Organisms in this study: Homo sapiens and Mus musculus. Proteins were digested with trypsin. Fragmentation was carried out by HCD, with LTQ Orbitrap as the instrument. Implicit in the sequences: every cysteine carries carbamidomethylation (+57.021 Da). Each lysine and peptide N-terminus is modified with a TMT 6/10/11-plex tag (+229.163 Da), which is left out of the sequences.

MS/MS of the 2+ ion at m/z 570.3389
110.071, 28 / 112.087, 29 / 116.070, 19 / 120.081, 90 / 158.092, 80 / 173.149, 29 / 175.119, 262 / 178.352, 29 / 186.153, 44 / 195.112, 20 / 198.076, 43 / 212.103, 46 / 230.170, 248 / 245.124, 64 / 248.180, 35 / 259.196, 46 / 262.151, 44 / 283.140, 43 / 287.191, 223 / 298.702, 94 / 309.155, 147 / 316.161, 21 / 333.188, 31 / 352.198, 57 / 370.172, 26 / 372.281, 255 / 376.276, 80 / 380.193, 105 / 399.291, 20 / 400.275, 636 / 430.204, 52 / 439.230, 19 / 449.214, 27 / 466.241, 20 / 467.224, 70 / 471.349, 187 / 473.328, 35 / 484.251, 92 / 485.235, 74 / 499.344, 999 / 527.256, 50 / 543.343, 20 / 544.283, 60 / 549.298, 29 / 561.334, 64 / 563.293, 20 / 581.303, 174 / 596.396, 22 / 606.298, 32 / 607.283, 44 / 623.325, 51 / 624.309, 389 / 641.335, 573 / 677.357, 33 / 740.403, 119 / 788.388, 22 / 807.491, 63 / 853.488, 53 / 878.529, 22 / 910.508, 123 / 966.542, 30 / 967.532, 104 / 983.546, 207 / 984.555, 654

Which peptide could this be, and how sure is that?
GLVPPNASR
P(correct): 99%

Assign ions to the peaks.
y1 (175.12), y2 (262.15), y3 (333.19), y5 (544.28), y6 (641.34), y7 (740.40), y8 (853.49), b1 (287.19), b2 (400.28), b3 (499.34), b4 (596.40), b6 (807.49), b7 (878.53), y1-NH3 (158.09), y2-NH3 (245.12), y3-NH3 (316.16), y4-NH3 (430.20), y5-NH3 (527.26), y6-H2O (623.33), y6-NH3 (624.31), a1 (259.20), a2 (372.28), a3 (471.35), p-H2O²⁺ (561.33), int. PP (195.11), int. PN (212.10), int. PNA (283.14), int. PPN (309.16), int. PNAS (370.17), int. PPNA (380.19), int. PPNAS (467.22), Imm-R-NH3 (112.09), intact tag (230.17)

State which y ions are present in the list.
y1, y2, y3, y5, y6, y7 and y8.